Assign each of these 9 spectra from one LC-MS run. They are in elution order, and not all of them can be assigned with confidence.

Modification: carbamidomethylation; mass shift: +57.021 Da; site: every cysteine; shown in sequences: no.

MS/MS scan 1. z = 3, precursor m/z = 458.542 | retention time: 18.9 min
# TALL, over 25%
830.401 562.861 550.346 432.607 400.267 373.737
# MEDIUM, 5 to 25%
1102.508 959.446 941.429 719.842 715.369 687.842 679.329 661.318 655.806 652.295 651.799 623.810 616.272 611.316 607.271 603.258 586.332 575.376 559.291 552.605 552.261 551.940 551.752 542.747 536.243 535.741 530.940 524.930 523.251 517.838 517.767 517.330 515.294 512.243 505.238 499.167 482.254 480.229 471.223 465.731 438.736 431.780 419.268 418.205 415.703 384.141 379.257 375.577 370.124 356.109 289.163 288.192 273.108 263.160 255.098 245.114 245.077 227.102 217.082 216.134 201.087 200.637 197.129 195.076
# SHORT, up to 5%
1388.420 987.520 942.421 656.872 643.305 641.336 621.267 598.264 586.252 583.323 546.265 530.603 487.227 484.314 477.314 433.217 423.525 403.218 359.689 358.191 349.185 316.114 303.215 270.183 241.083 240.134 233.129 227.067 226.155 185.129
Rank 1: AAEE[Methyl]EDEADPKR - 90%
PTMs: methylation on E4
Formula: C55H88N16O25
Theoretical neutral mass: 1372.6107 Da
Bonds covered: 10 of 11
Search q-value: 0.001
Protein match: Parathymosin (PTMS, P20962)
Fragment annotation: 303.215 y2+; 400.267 y3+; 200.637 y3++; 515.294 y4+; 586.332 y5+; 715.369 y6+; 358.191 y6++; 830.401 y7+; 415.703 y7++; 959.446 y8+; 480.229 y8++; 1102.508 y9+; 551.752 y9++; 616.272 y10++; 651.799 y11++; 349.185 y6-H2O++; 941.429 y8-H2O+; 942.421 y8-NH3+; 471.223 y8-H2O++; 542.747 y9-H2O++; 607.271 y10-H2O++; 316.114 internal DEA; 652.295 y11++ M+1

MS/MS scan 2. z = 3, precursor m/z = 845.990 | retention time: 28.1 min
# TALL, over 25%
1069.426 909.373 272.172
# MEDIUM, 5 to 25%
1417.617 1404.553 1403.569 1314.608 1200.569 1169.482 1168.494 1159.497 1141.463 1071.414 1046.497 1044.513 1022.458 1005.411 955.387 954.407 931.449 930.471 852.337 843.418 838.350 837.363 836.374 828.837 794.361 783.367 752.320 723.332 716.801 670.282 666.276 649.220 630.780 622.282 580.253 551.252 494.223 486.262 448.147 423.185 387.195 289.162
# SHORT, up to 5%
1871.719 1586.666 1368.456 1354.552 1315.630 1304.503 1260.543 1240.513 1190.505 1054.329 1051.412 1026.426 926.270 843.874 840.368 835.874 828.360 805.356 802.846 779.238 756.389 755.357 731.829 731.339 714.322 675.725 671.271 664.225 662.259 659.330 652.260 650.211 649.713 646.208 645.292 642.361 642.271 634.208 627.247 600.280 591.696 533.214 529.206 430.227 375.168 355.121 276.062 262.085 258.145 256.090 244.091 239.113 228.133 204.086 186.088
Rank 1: NADM[Dioxidation]SEDMQQDAVDCATQAM[Oxidation]EK - 45%; NADMSEDM[Dioxidation]QQDAVDCATQAM[Oxidation]EK - 45%
Too few site-determining ions to place the modification firmly.
Protein match: Dynein light chain 2, cytoplasmic (DYNLL2, Q96FJ2)
Fragment annotation for the leading candidate: 423.185 y3+; 494.223 y4+; 622.282 y5+; 723.332 y6+; 794.361 y7+; 954.407 y8+; 1069.426 y9+; 1168.494 y10+; 1354.552 y12+; 186.088 b2+; 926.270 b8+; 1054.329 b9+; 1368.456 b12+; 258.145 y2-H2O+; 430.227 y4-CH4SO+; 659.330 y6-CH4SO+; 1051.412 y9-H2O+

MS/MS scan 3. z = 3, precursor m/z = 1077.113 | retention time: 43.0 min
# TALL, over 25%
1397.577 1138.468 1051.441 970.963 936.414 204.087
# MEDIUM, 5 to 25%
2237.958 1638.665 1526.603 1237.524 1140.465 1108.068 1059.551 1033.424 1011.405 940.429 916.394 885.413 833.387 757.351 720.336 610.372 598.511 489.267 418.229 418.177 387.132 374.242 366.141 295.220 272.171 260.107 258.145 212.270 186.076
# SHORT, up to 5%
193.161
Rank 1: TGVCPELQADQNCTQECVSDSECADNLK picked at isotope +1 - 85%
PTMs: only the fixed ones
Formula: C125H202N38O54S4
Theoretical neutral mass: 3227.3111 Da
Bonds covered: 13 of 27
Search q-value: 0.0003
Protein match: WAP four-disulfide core domain protein 2 (WFDC2, Q14508)
Fragment annotation: 374.242 y3+; 489.267 y4+; 720.336 y6+; 936.414 y8+; 1051.441 y9+; 1138.468 y10+; 1237.524 y11+; 1397.577 y12+; 1526.603 y13+; 258.145 b3+; 418.177 b4+; 757.351 b7+; 885.413 b8+; 1033.424 y9-H2O+; 260.107 internal VC; 387.132 internal CPE

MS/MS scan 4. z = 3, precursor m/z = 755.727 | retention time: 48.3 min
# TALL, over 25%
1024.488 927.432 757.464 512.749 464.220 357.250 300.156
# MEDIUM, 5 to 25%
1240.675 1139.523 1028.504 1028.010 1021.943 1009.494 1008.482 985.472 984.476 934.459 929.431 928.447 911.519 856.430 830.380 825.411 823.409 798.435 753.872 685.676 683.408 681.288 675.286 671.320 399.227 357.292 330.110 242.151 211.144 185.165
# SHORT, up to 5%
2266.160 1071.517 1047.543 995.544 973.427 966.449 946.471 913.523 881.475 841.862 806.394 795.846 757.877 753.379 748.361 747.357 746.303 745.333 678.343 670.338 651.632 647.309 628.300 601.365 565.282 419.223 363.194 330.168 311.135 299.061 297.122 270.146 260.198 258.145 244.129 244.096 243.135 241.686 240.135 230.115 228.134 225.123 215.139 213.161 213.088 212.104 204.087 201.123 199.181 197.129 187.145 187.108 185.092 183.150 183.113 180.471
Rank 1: IQKELADITLDPPPNCSAGPK picked at isotope +1 - 90%
PTMs: only the fixed ones
Formula: C98H162N26O33S
Theoretical neutral mass: 2263.1518 Da
Bonds covered: 8 of 20
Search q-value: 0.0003
Protein match: Ubiquitin-conjugating enzyme E2 E1 (UBE2E1, P51965)
Fragment annotation: 830.380 y8+; 927.432 y9+; 464.220 y9++; 1024.488 y10+; 512.749 y10++; 1139.523 y11+; 242.151 b2+; 683.408 b6+; 798.435 b7+; 911.519 b8+; 1240.675 b11+; 225.123 b2-NH3+; 995.544 b9-NH3+; 300.156 internal LAD; 330.168 internal DIT

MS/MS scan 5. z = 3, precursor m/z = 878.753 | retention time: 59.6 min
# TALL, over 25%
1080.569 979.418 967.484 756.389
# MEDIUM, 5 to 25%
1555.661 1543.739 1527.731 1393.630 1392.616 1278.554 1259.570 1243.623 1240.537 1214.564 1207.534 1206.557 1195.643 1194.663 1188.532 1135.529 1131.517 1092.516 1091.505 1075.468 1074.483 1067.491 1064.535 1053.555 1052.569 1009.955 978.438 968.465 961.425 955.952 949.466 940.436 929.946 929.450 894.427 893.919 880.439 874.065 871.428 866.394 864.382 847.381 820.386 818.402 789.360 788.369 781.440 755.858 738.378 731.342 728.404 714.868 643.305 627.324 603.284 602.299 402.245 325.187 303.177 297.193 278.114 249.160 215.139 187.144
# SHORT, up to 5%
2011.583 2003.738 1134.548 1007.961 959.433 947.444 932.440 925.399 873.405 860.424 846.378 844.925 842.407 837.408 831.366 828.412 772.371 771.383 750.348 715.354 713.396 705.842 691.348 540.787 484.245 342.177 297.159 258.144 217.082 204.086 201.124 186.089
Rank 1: EEDRIIPGGIYNADLNDEW[Dioxidation]VQR - 90%
PTMs: dioxidation on W19
Formula: C113H172N32O41
Theoretical neutral mass: 2633.2358 Da
Bonds covered: 10 of 21
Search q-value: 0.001
Protein match: Cystatin-SN (CST1, P01037)
Fragment annotation: 303.177 y2+; 402.245 y3+; 864.382 y6+; 1091.505 y8+; 643.305 b5+; 756.389 b6+; 967.484 b9+; 484.245 b9++; 1080.569 b10+; 540.787 b10++; 1243.623 b11+; 1543.739 b14+; 772.371 b14++; 1007.961 b18++; 603.284 y4-NH3+; 731.342 y5-H2O+; 846.378 y6-H2O+; 1074.483 y8-NH3+; 1188.532 y9-H2O+; 1259.570 y10-H2O+; 738.378 b6-H2O+; 949.466 b9-H2O+; 1052.569 a10+; 325.187 internal IPGG

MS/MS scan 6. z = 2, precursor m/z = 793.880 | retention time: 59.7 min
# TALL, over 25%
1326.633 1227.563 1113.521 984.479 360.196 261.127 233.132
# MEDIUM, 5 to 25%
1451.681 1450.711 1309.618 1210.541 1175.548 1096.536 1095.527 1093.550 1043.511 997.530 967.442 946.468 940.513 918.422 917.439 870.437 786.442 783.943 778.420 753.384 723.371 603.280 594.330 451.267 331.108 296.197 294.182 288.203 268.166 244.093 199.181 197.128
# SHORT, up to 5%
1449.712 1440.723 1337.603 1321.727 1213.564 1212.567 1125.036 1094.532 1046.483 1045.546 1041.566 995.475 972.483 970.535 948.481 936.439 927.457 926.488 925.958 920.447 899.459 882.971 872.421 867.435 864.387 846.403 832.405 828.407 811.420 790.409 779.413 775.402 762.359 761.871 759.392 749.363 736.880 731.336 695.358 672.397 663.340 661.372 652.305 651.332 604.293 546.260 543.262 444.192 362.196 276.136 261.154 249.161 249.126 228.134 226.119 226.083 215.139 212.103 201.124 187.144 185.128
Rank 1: M[Oxidation]LVNENFEE[Methyl]YLR - 90%
PTMs: oxidation on M1 and methylation on E9
Formula: C70H107N17O23S
Theoretical neutral mass: 1585.7446 Da
Bonds covered: 9 of 11
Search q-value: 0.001
Protein match: Retinol-binding protein 1 (RBP1, P09455)
Fragment annotation: 288.203 y2+; 451.267 y3+; 594.330 y4+; 723.371 y5+; 870.437 y6+; 984.479 y7+; 1113.521 y8+; 1227.563 y9+; 1326.633 y10+; 261.127 b2+; 360.196 b3+; 603.280 b5+; 864.387 b7+; 1210.541 y9-NH3+; 1309.618 y10-NH3+; 197.128 b2-CH4SO+; 296.197 b3-CH4SO+; 233.132 a2+; 226.083 internal NE-H2O; 244.093 internal NE

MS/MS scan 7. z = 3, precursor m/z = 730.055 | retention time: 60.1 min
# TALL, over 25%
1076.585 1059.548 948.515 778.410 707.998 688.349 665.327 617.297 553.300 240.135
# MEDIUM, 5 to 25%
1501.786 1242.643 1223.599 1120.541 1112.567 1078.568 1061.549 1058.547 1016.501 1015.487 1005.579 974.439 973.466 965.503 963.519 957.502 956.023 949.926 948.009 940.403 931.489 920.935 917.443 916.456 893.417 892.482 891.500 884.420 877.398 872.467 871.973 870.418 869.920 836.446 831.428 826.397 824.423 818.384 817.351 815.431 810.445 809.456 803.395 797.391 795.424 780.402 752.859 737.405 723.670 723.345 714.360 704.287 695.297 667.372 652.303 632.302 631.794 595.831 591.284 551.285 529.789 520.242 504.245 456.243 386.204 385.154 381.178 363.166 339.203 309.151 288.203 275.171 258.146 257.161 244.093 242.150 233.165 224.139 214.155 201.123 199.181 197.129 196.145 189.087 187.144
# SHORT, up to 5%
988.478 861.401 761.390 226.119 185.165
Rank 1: unidentified

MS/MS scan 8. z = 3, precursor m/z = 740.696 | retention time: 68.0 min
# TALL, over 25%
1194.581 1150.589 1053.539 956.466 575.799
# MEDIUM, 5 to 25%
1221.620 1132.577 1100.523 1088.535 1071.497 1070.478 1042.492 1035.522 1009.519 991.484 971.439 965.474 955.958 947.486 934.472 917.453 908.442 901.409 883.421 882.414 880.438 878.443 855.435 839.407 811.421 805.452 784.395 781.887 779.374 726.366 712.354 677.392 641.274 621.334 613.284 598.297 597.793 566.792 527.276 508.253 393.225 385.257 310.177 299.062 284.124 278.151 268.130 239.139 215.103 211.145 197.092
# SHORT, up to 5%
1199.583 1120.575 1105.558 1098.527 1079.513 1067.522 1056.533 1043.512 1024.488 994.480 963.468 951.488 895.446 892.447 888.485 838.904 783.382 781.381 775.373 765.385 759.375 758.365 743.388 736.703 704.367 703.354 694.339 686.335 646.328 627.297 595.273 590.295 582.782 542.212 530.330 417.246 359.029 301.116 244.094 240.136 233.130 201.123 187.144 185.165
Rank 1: no reliable match

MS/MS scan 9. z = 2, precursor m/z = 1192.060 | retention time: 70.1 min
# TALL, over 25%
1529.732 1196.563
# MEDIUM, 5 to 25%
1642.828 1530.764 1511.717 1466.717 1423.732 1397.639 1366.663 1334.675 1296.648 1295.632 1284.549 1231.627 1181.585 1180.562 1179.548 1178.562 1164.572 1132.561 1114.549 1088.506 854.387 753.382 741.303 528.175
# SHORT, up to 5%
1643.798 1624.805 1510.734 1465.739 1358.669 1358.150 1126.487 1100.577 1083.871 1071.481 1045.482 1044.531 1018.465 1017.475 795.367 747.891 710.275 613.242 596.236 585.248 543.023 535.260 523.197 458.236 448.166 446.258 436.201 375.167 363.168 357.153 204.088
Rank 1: AFCSFQIYAVPW[Dioxidation]QGTM[Oxidation]TLSK - 40%
Fragment annotation: 753.382 y7+; 1196.563 y10+; 1295.632 y11+; 1366.663 y12+; 1529.732 y13+; 1642.828 y14+; 613.242 b5+; 741.303 b6+; 854.387 b7+; 1132.561 y10-CH4SO+; 1178.562 y10-H2O+; 1231.627 y11-CH4SO+; 1465.739 y13-CH4SO+; 1511.717 y13-H2O+; 1624.805 y14-H2O+; 448.166 b4-H2O+; 585.248 a5+; 363.168 internal SFQ; 523.197 internal CSFQ

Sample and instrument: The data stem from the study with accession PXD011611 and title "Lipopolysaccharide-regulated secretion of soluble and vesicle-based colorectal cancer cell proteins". Derived from Homo sapiens. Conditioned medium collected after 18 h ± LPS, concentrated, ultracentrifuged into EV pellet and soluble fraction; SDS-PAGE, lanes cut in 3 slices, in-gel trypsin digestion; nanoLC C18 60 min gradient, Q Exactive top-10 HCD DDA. Sample details: health: colorectal cancer. Enzyme: trypsin. MS2 spectra: HCD, acquired on Q Exactive.